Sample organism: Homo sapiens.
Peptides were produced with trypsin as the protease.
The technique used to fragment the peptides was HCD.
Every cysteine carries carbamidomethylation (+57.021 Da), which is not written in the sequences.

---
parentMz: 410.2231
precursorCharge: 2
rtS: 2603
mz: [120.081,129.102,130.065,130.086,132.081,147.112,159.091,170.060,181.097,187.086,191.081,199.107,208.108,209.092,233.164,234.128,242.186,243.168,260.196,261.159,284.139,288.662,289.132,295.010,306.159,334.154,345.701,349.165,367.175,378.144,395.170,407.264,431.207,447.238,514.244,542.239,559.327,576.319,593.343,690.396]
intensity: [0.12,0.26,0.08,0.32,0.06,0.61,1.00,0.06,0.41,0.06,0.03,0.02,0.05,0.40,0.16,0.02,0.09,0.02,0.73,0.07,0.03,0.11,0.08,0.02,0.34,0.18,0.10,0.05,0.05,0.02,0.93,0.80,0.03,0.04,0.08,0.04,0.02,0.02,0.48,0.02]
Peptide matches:
* EPWFLK | 0.99
Modifications: none | Chemical formula: C42H58N8O9 | Intensity explained: 86% | Precursor neutral mass: 818.432 Da
Ions assigned:
mz,ion
147.112,y1
260.196,y2
407.264,y3
593.343,y4
690.396,y5
345.701,y5²⁺
129.102,y1-H2O
130.086,y1-NH3
242.186,y2-H2O
243.168,y2-NH3
576.319,y4-NH3
288.662,y4-NH3²⁺
209.092,b2-H2O
395.170,b3-H2O
542.239,b4-H2O
199.107,a2
233.164,int(FL-CO)
261.159,int(FL)
284.139,int(PW)
306.159,int(WF-CO)
334.154,int(WF)
431.207,int(PWF)
447.238,int(WFL)
120.081,imm F
159.091,imm W